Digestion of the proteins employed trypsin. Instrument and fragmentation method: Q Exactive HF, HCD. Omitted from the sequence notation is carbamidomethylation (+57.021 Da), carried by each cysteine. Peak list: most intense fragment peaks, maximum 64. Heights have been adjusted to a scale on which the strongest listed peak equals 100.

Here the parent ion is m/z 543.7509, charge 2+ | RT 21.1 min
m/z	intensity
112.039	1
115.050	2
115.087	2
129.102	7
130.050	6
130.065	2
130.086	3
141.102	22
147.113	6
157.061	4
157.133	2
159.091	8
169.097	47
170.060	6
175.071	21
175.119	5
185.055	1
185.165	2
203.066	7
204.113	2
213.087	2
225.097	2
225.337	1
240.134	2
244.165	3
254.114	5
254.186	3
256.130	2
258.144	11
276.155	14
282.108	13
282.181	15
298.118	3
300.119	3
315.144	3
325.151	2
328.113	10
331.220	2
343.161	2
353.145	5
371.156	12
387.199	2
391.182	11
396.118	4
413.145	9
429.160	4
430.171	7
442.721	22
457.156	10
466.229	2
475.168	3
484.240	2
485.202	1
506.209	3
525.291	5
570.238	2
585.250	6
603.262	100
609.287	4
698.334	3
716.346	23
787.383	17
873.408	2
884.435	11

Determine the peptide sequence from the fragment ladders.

Precursor (2+) at m/z 543.7509: neutral mass 1085.487 Da.

y series, C-terminal end first, starting from the mass of water plus a proton (19.018):
y1 147.113: +128.095 = K
y2 276.155: +129.042 = E
y3 391.182: +115.027 = D
y4 506.209: +115.027 = D
y5 603.262: +97.053 = P
y6 716.346: +113.084 = L/I
y7 787.383: +71.037 = A
y8 884.435: +97.052 = P
What remains between the final y ion and the whole peptide (MH+)? 202.06 = possibly A + M, or D + S

For the b series, read from the N-terminus and start from a proton (1.007):
b2 203.066: +202.059 = possibly A + M, or D + S
b3 300.119: +97.053 = P
b4 371.156: +71.037 = A
b5 484.240: +113.084 = L/I

Combined: (202.059 Da)PALPDDEK. These steps give only the mass of each gap. I and L are not distinguished.

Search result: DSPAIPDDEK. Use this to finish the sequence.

DS accounts for the 202.059 gap (calc. 202.059).
The peptide's calculated mass is 1085.488 Da.

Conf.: 0.99
Fragment matches: 129.10 is y1-H2O, 130.09 is y1-NH3, 141.10 is int. PA-CO, 147.11 is y1, 169.10 is int. PA, 175.07 is a2, 185.06 is b2-H2O, 203.07 is b2, 213.09 is int. PD, 256.13 is int. SPA, 258.14 is y2-H2O, 276.16 is y2, 282.11 is b3-H2O, 282.18 is int. PAI, 300.12 is b3, 328.11 is int. PDD, 343.16 is a4, 353.15 is b4-H2O, 371.16 is b4, 391.18 is y3, 442.72 is y8++, 457.16 is int. PDDE, 466.23 is b5-H2O, 484.24 is b5, 506.21 is y4, 585.25 is y5-H2O, 603.26 is y5, 609.29 is int. PAIPDD, 698.33 is y6-H2O, 716.35 is y6, 787.38 is y7, 884.44 is y8